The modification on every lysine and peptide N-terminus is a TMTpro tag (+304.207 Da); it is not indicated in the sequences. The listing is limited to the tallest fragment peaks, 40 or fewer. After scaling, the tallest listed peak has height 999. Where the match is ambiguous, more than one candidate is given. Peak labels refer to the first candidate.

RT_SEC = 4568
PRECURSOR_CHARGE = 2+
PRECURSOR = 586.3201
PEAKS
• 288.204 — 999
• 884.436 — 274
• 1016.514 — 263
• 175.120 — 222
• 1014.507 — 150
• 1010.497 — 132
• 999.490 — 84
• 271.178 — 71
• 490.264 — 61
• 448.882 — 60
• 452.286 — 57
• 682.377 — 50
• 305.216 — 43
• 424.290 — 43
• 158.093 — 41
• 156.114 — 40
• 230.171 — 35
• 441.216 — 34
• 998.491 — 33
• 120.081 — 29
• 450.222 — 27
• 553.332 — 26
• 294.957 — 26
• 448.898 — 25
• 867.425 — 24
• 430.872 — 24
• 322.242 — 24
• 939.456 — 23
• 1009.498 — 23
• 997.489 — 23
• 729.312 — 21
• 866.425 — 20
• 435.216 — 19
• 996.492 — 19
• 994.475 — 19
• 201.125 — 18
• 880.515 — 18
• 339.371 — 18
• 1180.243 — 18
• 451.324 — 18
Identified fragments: 120.081: imm. F, 158.093: y1-NH3, 175.120: y1, 271.178: y2-NH3, 288.204: y2, 305.216: intact tag, 424.290: a1, 452.286: b1, 490.264: y4, 553.332: b2, 682.377: b3, 866.425: b5-H2O, 884.436: b5
Plausible peptides:
#1 FTESDLR: 95%
Mods: only the fixed ones
Calculated monoisotopic mass: 1170.6205 Da
Mass error: +4.4 ppm
Intensity explained: 61%
Cleavages seen: 5 of 6
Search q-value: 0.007
Protein: Aftiphilin (Aftph, Q80WT5)
Organism: Mus musculus
Precursor neutral mass: 1170.626 Da
Residues whose order the peaks leave open: S4-D5

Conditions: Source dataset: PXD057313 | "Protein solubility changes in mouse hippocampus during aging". Organism: Mus musculus. Recorded for this sample: run type: fraction series; material: hippocampus; fraction: 34. Digestion was done with trypsin. Mass spectrometer Orbitrap Exploris 480, fragmentation HCD.